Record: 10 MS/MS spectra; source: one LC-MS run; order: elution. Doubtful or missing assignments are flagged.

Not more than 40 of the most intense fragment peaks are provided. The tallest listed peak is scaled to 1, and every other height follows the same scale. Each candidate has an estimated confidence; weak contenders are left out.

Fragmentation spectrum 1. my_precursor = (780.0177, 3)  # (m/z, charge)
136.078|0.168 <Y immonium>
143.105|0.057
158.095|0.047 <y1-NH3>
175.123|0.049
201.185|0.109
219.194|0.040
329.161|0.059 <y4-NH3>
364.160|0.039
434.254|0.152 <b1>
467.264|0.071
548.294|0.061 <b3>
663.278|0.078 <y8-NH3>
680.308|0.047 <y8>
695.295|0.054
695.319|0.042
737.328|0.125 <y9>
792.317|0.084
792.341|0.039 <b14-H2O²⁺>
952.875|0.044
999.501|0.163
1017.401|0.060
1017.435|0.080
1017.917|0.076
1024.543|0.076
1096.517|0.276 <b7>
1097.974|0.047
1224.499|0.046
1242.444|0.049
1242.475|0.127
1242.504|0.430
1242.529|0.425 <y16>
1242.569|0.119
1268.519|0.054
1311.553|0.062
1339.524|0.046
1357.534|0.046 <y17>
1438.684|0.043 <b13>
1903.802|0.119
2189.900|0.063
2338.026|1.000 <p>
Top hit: (itraq8)-EGGYNRN(deam)GGGGGGYGGGGYGGGR
P(correct): 85%
PTMs: an iTRAQ 8-plex tag on the N-terminus and deamidation on N7; Precursor error: -4.8 ppm; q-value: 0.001

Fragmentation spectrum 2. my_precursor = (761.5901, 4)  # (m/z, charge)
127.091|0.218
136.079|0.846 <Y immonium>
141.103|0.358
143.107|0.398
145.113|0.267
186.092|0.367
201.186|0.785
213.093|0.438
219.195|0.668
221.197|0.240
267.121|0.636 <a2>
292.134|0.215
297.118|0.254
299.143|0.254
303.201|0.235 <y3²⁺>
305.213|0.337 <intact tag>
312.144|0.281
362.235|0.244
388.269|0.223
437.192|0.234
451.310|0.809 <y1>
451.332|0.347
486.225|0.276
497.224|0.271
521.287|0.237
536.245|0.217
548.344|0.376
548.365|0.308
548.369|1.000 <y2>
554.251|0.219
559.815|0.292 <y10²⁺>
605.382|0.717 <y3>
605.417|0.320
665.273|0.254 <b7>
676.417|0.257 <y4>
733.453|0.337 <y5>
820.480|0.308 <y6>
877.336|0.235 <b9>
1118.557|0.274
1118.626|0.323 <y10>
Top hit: MYQGGAGPDVGGAGAGDDDYAPSGGSGAGPK(itraq8)
P(correct): 90%
PTMs: an iTRAQ 8-plex tag on K31; Precursor error: -8.4 ppm; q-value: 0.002

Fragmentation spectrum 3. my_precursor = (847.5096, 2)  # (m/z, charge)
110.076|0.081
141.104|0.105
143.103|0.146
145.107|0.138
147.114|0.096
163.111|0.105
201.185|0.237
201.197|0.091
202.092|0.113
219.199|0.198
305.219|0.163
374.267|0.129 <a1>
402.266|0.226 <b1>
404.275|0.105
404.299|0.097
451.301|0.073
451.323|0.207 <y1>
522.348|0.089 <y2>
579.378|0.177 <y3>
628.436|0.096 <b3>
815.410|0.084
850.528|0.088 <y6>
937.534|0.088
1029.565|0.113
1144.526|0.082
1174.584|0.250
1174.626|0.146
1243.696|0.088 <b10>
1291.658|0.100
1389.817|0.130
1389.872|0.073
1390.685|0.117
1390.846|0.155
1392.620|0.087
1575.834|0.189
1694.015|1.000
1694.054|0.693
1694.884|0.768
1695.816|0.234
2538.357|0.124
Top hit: (itraq8)-PLLESGTLGAK(itraq8)
P(correct): 99%
PTMs: an iTRAQ 8-plex tag on the N-terminus and an iTRAQ 8-plex tag on K11; Precursor error: -11.1 ppm; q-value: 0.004

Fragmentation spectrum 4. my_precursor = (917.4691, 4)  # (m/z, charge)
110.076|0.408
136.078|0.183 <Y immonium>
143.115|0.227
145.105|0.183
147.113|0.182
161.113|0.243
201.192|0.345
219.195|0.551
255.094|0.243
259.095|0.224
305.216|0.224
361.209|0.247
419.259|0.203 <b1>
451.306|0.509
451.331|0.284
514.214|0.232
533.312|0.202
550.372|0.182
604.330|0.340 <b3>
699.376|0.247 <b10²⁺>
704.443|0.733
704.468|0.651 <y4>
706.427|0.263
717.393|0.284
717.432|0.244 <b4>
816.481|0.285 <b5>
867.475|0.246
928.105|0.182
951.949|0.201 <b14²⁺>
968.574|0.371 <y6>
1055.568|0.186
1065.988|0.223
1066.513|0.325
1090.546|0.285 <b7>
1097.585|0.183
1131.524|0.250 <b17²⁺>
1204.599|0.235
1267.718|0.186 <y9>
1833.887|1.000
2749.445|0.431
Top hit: (itraq8)-NNAIVC(cam)NIGHFDNEIDMHGLETYPGVK(itraq8) selected as M+1
P(correct): 85%
PTMs: an iTRAQ 8-plex tag on the N-terminus, carbamidomethylation on C6 and an iTRAQ 8-plex tag on K27; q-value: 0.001

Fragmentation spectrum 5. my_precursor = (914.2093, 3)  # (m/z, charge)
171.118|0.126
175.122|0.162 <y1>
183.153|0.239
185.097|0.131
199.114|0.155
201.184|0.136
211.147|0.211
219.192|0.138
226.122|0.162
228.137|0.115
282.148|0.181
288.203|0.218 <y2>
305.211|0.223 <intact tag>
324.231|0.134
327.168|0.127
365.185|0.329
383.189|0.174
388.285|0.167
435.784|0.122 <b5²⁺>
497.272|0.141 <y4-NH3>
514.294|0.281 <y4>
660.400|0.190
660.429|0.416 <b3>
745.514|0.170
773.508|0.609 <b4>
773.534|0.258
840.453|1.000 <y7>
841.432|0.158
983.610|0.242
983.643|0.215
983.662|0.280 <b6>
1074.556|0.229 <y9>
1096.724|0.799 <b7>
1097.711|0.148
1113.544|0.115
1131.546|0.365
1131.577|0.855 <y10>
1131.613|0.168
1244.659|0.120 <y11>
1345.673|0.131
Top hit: K(itraq8)LNLPILPTTTIGSFPQTPELR
P(correct): 90%
Not ruled out: (itraq8)-KLNLPILPTTTIGSFPQTPELR - 10%
PTMs: an iTRAQ 8-plex tag on K1; Precursor error: +8.0 ppm; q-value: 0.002

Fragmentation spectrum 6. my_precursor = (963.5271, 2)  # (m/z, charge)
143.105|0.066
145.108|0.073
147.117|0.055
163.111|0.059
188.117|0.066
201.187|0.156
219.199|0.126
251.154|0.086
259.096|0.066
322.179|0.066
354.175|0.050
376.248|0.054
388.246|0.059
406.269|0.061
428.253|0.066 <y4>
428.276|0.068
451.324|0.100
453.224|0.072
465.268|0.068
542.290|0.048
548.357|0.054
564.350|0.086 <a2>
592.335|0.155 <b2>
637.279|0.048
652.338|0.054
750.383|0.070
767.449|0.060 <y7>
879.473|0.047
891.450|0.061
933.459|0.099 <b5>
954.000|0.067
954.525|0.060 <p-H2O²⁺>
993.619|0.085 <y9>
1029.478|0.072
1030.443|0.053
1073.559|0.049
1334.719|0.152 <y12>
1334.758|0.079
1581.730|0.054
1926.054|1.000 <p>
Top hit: (itraq8)-TWPEDILPLQ(deam)PVGR
P(correct): 60%

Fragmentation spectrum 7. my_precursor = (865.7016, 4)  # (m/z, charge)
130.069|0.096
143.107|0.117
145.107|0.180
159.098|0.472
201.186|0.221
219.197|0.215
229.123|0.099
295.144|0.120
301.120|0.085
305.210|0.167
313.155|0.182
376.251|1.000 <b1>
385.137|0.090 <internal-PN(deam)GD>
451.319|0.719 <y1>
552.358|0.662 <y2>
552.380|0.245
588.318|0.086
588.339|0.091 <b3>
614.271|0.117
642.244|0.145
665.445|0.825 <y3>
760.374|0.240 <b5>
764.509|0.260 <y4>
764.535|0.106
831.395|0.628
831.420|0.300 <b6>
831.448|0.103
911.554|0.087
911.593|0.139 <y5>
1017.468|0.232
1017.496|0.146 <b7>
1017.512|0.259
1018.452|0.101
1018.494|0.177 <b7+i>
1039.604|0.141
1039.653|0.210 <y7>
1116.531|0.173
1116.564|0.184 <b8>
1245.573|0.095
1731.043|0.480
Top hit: (itraq8)-APN(deam)GDAWVEANGQQYSPSQIGAFVLTK(itraq8) selected as M+2
P(correct): 90%
PTMs: an iTRAQ 8-plex tag on the N-terminus, deamidation on N3 and an iTRAQ 8-plex tag on K27

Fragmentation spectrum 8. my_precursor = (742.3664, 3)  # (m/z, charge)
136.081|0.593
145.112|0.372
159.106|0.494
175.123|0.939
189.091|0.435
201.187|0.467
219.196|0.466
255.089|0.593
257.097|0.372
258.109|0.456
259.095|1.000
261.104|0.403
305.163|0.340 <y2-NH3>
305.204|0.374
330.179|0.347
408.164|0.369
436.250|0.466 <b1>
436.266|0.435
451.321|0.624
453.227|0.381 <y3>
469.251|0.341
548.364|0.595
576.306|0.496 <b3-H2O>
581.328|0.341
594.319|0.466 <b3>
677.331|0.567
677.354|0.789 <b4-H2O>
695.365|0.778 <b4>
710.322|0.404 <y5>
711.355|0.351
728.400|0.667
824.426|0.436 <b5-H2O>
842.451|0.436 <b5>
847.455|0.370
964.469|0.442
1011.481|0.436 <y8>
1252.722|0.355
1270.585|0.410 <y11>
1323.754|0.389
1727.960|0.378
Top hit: (itraq8)-MASTFIGN(deam)STSIQEMFR
P(correct): 65%
Not ruled out: (itraq8)-MASTFIGNSTSIQEMFR selected as M+1 - 25%

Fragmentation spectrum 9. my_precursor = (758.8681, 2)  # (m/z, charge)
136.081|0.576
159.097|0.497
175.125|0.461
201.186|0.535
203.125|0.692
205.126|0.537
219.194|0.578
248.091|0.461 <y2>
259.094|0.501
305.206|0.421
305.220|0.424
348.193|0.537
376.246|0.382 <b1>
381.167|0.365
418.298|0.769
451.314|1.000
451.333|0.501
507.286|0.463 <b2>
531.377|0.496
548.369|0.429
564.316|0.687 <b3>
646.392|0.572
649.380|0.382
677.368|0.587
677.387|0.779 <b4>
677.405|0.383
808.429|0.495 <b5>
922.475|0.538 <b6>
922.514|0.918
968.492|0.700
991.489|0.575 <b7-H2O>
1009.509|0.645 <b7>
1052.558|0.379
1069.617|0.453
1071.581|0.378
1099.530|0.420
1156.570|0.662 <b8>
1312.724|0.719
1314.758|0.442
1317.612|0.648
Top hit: (itraq8)-AMGIMNSFIND
P(correct): 99%
PTMs: an iTRAQ 8-plex tag on the N-terminus; Precursor error: -10.0 ppm; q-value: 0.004

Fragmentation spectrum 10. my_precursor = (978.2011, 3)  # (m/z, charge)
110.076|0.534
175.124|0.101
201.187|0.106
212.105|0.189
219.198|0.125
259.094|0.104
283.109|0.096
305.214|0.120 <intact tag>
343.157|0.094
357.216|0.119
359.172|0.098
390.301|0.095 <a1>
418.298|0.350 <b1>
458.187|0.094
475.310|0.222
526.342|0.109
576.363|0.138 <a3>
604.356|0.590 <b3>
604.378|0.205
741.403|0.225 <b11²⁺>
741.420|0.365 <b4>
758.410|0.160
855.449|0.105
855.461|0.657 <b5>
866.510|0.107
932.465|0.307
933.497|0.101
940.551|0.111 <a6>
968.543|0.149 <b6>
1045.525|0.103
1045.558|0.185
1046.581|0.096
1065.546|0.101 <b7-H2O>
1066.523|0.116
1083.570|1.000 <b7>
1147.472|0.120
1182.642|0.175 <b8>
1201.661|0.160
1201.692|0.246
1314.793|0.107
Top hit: (itraq8)-LGEHNIDVLEGNEQFINAAK(itraq8)I
P(correct): 90%
PTMs: an iTRAQ 8-plex tag on the N-terminus and an iTRAQ 8-plex tag on K20; Precursor error: -3.4 ppm; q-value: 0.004

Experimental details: Derived from Arachis hypogaea. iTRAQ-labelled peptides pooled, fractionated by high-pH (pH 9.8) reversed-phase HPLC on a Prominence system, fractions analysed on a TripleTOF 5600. Sample details: run type: fraction series; material: shell; extract: high-pH reversed-phase peptide fraction; itraq channels: mixed treatment conditions. Proteins were digested with trypsin. Mass spectrometer used: TripleTOF 5600.